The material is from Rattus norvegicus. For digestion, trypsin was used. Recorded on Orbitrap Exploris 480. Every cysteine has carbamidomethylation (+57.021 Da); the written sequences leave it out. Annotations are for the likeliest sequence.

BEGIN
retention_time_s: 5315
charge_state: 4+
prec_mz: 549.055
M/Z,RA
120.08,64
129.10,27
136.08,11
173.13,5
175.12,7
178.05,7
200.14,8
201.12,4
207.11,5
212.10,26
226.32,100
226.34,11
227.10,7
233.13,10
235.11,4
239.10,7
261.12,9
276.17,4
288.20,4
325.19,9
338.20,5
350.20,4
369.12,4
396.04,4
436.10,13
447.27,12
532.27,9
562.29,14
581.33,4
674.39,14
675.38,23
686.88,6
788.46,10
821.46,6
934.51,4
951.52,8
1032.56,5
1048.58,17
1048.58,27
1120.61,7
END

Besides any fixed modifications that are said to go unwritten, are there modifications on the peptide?
The answer is no.

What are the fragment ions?
y4 at 447.27, y5 +D at 562.29, y6 +I at 675.38, y6++ at 338.20, y7 +L at 788.46, y8 +Y at 951.52, y9 +P at 1048.58, y9+++ at 350.20, y10++ +L at 581.33, y12++ +PN at 686.88, b2 +FK at 276.17, b6 at 674.39, b7 +F at 821.46, b9 +PN at 1032.56, y1-H2O at 129.10, y8-NH3 at 934.51, int. PN at 212.10, int. PY-CO at 233.13, int. PY at 261.12, int. PNL at 325.19, imm(F) at 120.08, imm(Y) at 136.08

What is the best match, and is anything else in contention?
- FKLGLDFPNLPYLIDGSRK [99%]

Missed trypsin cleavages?
Yes; the enzyme missed 2, after K2 and R18.

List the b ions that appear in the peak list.
b2, b6, b7 and b9.

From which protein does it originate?
Glutathione S-transferase Mu 1 (Gstm1, P04905), residues 51 to 69; number of other genes with the same peptide: 2.

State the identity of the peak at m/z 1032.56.
m/z 1032.56 = b9; the first 9 residues (FKLGLDFPN), charge 1+.